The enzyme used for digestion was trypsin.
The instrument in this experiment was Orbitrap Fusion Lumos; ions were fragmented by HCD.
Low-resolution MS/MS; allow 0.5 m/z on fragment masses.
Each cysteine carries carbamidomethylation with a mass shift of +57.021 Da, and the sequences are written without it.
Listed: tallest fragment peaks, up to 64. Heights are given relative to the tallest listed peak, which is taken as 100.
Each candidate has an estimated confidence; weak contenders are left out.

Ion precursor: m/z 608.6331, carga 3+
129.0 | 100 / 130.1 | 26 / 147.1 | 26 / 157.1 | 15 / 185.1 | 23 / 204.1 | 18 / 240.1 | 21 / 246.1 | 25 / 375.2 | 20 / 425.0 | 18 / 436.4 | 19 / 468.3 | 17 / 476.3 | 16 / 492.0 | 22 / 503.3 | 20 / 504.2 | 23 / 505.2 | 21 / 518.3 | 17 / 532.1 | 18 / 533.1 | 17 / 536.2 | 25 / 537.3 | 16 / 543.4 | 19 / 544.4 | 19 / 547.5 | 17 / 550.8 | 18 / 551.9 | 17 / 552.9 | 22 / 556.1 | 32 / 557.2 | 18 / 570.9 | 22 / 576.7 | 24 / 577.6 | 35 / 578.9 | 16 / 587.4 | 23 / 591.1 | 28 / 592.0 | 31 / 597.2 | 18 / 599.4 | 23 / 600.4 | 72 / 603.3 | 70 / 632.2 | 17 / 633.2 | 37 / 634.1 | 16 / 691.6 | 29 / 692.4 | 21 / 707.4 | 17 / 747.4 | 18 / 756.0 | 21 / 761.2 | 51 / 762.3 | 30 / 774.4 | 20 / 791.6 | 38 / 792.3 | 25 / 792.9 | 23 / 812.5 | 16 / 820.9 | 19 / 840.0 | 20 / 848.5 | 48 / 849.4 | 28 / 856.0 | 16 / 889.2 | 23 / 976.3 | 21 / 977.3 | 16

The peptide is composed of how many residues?
Residues: 15.

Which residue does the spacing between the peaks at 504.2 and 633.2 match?
gap=129.0; residue=glutamate (E); residue mass=129.0

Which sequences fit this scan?
1) KLAEKYDSQQEEEAR - 99%

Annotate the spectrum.
| m/z | ion |
|---|---|
| 157.1 | y1-H2O or b3++ |
| 246.1 | y2 |
| 375.2 | y3 |
| 468.3 | b8++ |
| 504.2 | y4 |
| 587.4 | b10-H2O++ |
| 633.2 | y5 |
| 634.1 | y5 iso1 |
| 691.6 | y11++ |
| 761.2 | y6 |
| 762.3 | y6 iso1 |
| 791.6 | y13++ |
| 848.5 | y14++ |
| 889.2 | y7 |
| 976.3 | y8 |
| 977.3 | y8 iso1 |

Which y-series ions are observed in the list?
y2, y3, y4, y5, y6, y7, y8, y11, y13 and y14.

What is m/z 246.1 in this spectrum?
m/z 246.1, ion y2, the last 2 residues (AR), charge 1+.

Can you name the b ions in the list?
b8.